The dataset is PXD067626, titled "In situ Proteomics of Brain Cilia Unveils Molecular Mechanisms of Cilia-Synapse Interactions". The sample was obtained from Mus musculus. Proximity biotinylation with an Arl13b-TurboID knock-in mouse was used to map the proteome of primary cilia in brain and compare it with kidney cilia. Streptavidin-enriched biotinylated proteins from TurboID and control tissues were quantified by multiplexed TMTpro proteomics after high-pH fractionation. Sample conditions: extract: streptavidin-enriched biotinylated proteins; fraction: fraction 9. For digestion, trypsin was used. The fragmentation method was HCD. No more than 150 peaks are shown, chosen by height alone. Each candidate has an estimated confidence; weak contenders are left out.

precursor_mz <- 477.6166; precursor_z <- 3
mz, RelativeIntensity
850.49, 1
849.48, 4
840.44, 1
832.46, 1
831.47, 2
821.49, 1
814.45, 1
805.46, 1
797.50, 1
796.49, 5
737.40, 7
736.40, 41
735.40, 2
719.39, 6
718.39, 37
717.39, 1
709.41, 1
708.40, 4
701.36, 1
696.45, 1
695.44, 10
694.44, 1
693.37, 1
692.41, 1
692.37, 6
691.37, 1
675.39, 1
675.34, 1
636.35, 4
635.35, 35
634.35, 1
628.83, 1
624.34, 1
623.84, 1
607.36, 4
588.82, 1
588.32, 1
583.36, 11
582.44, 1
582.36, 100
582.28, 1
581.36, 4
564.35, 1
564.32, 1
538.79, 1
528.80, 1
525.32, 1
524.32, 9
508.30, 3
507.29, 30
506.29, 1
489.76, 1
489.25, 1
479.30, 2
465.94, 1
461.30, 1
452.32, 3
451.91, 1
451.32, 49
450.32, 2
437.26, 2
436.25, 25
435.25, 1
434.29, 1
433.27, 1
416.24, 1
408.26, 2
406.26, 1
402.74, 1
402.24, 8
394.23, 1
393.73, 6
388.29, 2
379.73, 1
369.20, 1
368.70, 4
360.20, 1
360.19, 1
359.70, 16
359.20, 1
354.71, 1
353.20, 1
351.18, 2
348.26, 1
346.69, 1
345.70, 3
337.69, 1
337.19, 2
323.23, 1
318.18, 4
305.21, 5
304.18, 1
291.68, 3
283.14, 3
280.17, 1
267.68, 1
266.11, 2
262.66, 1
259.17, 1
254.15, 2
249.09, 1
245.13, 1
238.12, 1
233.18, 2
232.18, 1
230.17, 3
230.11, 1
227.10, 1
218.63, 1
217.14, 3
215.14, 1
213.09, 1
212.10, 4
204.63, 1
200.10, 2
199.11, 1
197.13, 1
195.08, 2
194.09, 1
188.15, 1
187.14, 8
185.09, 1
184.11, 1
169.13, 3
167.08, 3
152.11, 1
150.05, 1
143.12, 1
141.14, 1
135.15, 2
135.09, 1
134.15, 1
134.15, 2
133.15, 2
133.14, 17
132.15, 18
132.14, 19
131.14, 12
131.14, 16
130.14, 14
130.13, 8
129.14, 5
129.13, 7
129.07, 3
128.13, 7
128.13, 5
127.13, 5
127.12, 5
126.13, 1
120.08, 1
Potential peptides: {"(+304.21)-MAQTIMK(+304.21)": "99%"}
Elemental formula: C50[13C]14H113N11[15N]4O16S2 | Precursor error: -0.2 ppm | Cleavages seen: 6 of 6 | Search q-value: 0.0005 | Source protein: V-type proton ATPase subunit D (Atp6v1d, P57746) | Protein positions: 14-20 | Taxon: Mus musculus | Measured neutral mass: 1429.828 Da | Order not fixed by the main ion series: none
Identified fragments:
- 451.32: y(1)
- 582.36: y(2)
- 291.68: y(2)++
- 695.44: y(3)
- 796.49: y(4)
- 436.25: b(1)
- 507.29: b(2)
- 635.35: b(3)
- 736.40: b(4)
- 849.48: b(5)
- 434.29: y(1)-NH3
- 564.35: y(2)-H2O
- 718.39: b(4)-H2O
- 831.47: b(5)-H2O
- 832.46: b(5)-NH3
- 408.26: a(1)
- 479.30: a(2)
- 607.36: a(3)
- 708.40: a(4)
- 821.49: a(5)
- 187.14: TI-CO internal
- 197.13: TI-H2O internal
- 200.10: AQ internal
- 212.10: QT-H2O internal
- 215.14: TI internal
- 217.14: IM-CO internal
- 230.11: QT internal
- 245.13: IM internal
- 305.21: tag ion
- 126.13: reporter
- 127.12: reporter
- 127.13: reporter
- 128.13: reporter
- 128.13: reporter
- 129.13: reporter
- 129.14: reporter
- 130.13: reporter
- 130.14: reporter
- 131.14: reporter
- 131.14: reporter
- 132.14: reporter
- 132.15: reporter
- 133.14: reporter
- 133.15: reporter
- 134.15: reporter
- 134.15: reporter
- 135.15: reporter
- 188.15: TI-CO internal M+1
- 437.26: b(1) M+1
- 452.32: y(1) M+1
- 508.30: b(2) M+1
- 583.36: y(2) M+1
- 636.35: b(3) M+1
- 696.45: y(3) M+1
- 709.41: a(4) M+1
- 719.39: b(4)-H2O M+1
- 737.40: b(4) M+1
- 797.50: y(4) M+1
- 850.49: b(5) M+1